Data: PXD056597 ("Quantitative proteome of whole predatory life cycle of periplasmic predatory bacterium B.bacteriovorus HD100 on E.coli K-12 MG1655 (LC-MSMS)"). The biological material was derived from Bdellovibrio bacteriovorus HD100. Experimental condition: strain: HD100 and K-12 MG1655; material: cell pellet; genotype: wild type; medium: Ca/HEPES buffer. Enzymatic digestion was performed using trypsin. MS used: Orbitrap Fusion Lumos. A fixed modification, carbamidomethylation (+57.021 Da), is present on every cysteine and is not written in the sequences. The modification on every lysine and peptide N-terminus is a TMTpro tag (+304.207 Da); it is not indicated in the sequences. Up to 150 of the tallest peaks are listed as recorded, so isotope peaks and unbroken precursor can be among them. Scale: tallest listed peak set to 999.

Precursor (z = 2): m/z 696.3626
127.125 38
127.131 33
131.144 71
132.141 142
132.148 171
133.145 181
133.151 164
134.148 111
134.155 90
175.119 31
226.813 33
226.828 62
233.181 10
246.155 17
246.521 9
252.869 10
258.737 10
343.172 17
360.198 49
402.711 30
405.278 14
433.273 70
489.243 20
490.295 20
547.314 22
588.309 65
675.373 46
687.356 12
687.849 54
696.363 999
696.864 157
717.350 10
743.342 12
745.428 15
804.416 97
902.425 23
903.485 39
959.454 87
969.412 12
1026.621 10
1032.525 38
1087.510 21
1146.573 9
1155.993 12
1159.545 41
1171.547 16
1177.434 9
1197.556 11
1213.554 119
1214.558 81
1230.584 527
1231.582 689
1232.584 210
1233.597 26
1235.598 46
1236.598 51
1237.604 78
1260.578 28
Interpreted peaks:
175.12,y1
246.16,y2
360.20,y3
489.24,y4
588.31,y5
717.35,y6
902.43,y8
959.45,y9
433.27,b1
490.30,b2
547.31,b3
675.37,b4
804.42,b5
903.49,b6
1032.53,b7
1146.57,b8
343.17,y3-NH3
405.28,a1
687.36,prec-H2O++
687.85,prec-NH3++
696.36,prec++
127.13,tag reporter
127.13,tag reporter
131.14,tag reporter
132.14,tag reporter
132.15,tag reporter
133.15,tag reporter
133.15,tag reporter
134.15,tag reporter
134.16,tag reporter
696.86,prec++ M+1
Likeliest peptide: QGGQEVENAR (firm)
PTMs: only the fixed ones; Share of listed intensity explained: 57%; Bond coverage: 9 of 9; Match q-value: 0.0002; Measured neutral mass: 1390.711 Da; Stretches of unproven order: none